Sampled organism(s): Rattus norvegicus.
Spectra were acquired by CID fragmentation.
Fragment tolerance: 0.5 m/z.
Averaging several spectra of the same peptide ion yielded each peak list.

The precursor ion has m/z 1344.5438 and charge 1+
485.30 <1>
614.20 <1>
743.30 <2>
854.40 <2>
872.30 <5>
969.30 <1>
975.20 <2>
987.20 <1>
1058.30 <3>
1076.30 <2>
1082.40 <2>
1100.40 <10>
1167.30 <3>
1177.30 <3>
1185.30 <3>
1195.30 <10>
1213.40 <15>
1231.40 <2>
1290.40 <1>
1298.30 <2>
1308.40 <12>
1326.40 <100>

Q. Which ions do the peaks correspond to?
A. 872.30 y7, 1100.40 y9 +LD, 1213.40 b10, 1058.30 b9-18, 1195.30 b10-18, 1185.30 a10, 1326.40 p-18

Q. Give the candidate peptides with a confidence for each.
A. EDLDEEEDTHL
Estimated probability: 99%